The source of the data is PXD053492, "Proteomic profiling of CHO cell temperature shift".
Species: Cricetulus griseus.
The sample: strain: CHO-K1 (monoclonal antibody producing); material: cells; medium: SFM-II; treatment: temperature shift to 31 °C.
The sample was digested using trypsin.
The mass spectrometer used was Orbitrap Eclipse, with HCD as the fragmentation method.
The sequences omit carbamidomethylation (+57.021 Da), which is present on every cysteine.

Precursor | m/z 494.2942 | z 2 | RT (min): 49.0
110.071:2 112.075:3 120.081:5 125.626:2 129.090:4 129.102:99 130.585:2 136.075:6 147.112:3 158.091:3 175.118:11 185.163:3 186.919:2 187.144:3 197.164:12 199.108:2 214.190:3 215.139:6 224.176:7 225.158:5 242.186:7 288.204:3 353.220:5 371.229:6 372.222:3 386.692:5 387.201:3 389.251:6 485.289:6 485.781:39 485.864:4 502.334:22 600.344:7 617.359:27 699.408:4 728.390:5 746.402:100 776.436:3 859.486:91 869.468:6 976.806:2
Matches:
1. KLEDLTLR (99%)
Mods: none; Molecular formula: C43H78N12O14; Explained intensity: 67%; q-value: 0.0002; Measured neutral mass: 986.574 Da
What each peak is: 175.118 y1, 288.204 y2, 389.251 y3, 502.334 y4, 617.359 y5, 746.402 y6, 859.486 y7, 242.186 b2, 371.229 b3, 158.091 y1-17, 372.222 y3-17, 728.390 y6-18, 224.176 b2-18, 225.158 b2-17, 353.220 b3-18, 214.190 a2, 485.289 p-18^2, 485.781 p-17^2, 187.144 internal-LT-28, 215.139 internal-LT